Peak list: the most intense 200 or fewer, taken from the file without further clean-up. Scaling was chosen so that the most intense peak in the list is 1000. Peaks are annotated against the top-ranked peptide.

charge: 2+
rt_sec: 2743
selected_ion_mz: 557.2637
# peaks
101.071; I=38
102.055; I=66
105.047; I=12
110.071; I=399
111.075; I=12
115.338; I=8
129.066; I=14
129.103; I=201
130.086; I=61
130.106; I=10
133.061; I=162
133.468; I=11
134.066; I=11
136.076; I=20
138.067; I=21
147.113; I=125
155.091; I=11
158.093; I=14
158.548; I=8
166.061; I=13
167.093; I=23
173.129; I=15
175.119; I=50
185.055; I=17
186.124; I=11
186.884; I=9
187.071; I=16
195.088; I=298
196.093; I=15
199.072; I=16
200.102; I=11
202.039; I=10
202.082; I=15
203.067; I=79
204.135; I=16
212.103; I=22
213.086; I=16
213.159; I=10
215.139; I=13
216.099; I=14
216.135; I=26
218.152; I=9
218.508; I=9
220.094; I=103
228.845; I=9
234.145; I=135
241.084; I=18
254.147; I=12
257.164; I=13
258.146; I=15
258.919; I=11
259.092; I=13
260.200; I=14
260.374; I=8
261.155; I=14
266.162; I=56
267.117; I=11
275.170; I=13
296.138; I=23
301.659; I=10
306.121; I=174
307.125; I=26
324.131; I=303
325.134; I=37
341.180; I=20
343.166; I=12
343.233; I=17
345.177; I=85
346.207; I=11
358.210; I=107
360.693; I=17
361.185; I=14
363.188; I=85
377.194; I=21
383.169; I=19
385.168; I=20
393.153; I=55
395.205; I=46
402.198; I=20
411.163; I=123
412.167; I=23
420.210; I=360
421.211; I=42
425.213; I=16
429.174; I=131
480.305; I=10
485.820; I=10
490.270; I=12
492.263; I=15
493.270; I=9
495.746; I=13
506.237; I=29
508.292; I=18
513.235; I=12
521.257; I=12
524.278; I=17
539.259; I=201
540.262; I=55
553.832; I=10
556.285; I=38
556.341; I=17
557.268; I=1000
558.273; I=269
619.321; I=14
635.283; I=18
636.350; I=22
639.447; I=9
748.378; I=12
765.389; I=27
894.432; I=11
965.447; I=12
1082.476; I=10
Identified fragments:
133.061	y1
220.094	y2
266.162	b2
395.205	b3
508.292	b4
636.350	b5
765.389	b6
894.432	b7
202.082	y2-H2O
203.067	y2-NH3
377.194	b3-H2O
619.321	b5-NH3
557.268	p++
101.071	imm(Q)
102.055	imm(E)
110.071	imm(H)
111.075	imm(H) isotope
134.066	y1 isotope
Proposed peptide: HKELQEESN
Assignment confidence: almost certain
Formula: C45H72N14O19; Share of listed intensity explained: 34%; Observed mass: 1112.513 Da; Order not shown by the fragments: H1-K2

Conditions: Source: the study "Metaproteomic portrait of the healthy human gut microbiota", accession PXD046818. Sample details: organism: human gut metagenome; material: feces; clinical group: healthy. The digesting enzyme was trypsin. Instrument and fragmentation method: orbitrap, HCD.